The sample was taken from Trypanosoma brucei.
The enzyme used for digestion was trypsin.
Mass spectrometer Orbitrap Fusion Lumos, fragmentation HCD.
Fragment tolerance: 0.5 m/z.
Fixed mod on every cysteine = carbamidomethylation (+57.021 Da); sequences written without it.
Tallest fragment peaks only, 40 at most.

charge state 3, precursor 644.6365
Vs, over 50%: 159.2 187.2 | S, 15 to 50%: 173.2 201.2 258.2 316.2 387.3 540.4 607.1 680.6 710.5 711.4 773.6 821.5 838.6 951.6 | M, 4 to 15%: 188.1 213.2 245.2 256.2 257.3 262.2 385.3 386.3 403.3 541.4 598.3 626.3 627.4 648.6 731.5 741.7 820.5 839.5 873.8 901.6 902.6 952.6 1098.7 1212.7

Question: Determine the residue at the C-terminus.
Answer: That is lysine (K).

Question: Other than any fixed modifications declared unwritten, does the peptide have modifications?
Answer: Reportable modification: yes; oxidation on M9.

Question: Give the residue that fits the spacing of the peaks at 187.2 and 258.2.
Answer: Observed 71.0, residue mass 71.0, matched to alanine (A).

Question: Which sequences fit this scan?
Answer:
* DAAEDAFNM(+15.99)LQGIHQQK 0.99

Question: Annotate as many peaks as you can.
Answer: 159.2 -> a2; 187.2 -> b2; 257.3 -> y2-H2O; 258.2 -> b3; 385.3 -> y3-H2O; 387.3 -> b4; 403.3 -> y3; 540.4 -> y4; 541.4 -> y4 M+1; 607.1 -> y10²⁺; 680.6 -> y11²⁺; 710.5 -> y6; 711.4 -> y6 M+1; 773.6 -> y13²⁺; 820.5 -> y7-H2O or b15-H2O²⁺; 821.5 -> y7-NH3; 838.6 -> y7; 839.5 -> y7 M+1; 873.8 -> y15²⁺; 951.6 -> y8; 952.6 -> y8 M+1; 1098.7 -> y9; 1212.7 -> y10

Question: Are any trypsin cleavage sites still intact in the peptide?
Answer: Missed cleavages: none.